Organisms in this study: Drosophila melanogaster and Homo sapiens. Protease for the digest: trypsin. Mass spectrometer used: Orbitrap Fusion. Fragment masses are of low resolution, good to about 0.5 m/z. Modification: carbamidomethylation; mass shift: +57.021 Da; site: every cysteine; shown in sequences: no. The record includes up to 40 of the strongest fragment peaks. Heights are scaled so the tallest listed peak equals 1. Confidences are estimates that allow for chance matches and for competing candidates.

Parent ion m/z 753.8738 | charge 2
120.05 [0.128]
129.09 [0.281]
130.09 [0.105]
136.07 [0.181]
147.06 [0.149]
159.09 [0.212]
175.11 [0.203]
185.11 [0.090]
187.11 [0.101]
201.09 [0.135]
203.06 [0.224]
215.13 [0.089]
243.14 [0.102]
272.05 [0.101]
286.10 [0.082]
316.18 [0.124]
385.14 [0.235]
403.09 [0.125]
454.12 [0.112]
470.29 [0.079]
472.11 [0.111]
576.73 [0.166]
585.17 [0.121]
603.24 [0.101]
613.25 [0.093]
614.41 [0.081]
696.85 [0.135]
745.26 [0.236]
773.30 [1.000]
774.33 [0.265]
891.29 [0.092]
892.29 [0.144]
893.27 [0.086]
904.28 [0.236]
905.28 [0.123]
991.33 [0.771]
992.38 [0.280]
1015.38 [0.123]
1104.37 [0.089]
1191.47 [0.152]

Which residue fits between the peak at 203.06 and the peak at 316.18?
A difference of 113.12 is observed; it matches leucine or isoleucine (L/I), residue mass 113.08.

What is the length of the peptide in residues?
Its length is 15 residues.

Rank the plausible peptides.
* AMLSISMPSASQAGR (99%)

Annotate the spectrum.
175.11 y1, 773.30 y8, 904.28 y9, 991.33 y10, 1104.37 y11, 1191.47 y12, 203.06 b2, 316.18 b3, 403.09 b4, 603.24 b6, 215.13 y2-NH3, 286.10 y3-NH3, 185.11 b2-H2O, 385.14 b4-H2O, 585.17 b6-H2O, 774.33 y8 isotope, 905.28 y9 isotope, 992.38 y10 isotope

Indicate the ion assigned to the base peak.
The annotation at m/z 773.30 is y8, which stands for the last 8 residues (PSASQAGR), charge 1+.